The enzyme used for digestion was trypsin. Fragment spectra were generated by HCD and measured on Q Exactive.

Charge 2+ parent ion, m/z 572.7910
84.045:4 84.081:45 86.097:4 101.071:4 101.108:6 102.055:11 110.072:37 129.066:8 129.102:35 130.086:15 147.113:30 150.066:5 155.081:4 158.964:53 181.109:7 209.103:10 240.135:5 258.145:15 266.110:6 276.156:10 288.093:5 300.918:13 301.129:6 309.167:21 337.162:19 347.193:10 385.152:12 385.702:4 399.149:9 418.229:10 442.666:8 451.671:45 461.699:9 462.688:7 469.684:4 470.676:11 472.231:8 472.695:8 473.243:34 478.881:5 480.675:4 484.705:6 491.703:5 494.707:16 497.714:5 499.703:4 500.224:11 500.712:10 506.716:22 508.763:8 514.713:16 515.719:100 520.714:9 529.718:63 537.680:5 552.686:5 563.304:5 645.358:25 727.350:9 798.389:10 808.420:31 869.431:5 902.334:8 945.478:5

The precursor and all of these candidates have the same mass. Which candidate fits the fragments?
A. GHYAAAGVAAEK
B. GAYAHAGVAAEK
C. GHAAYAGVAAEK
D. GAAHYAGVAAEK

Choice D, GAAHYAGVAAEK. Count of matched b and y ions: 9 for A, 11 for B, 11 for C and 15 for D.

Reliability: very high
Marked peaks:
imm. K-NH3	84.081
imm. H	110.072
y1-H2O	129.102
y9++	473.243
y8	808.420
y1	147.113
y7	645.358
a4	309.167
b4	337.162
y1-NH3	130.086
y2-H2O	258.145
b5	500.224
imm. E	102.055
y3	347.193
b9	798.389
y4	418.229
y2	276.156
b8	727.350
y10++	508.763
a5	472.231
b2	129.066
imm. K	101.108
b10	869.431
y9	945.478
imm. E-H2O	84.045
a2	101.071